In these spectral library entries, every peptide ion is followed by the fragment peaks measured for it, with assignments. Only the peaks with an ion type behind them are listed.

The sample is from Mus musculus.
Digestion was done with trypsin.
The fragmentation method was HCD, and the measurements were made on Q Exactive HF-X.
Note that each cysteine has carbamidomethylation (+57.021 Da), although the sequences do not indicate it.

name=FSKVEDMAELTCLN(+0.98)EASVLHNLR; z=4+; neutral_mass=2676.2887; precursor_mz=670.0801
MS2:
201.087/10000 = internal AE
120.081/9697 = immonium F
764.393/8170 = y13++
577.303/8045 = y10++
1037.461/6015 = b9
713.859/5356 = y12++
314.171/4991 = internal AEL
633.845/4773 = y11++
1153.594/4541 = y10
539.305/3778 = y4
102.056/2932 = immonium E
175.119/2907 = y1
246.125/2843 = internal CL-CO
262.084/2471 = internal TC
173.092/2413 = internal AE-CO
706.344/2375 = b6
908.421/2313 = b8
296.161/2291 = b5++
104.053/2001 = immonium M
837.381/1996 = b7
215.139/1641 = internal LT
820.926/1595 = y14++
751.458/1592 = y6
402.249/1546 = y3
133.043/1448 = immonium C(cam)
183.077/1397 = internal AE-H2O
1266.685/1332 = y11
705.346/1320 = y12-NH3++
245.075/1262 = internal ED
455.263/1155 = y8++
755.870/1152 = y13-NH3++
665.820/1146 = parent-NH3++++
274.120/1062 = internal CL
//
Confidence in the match: highly likely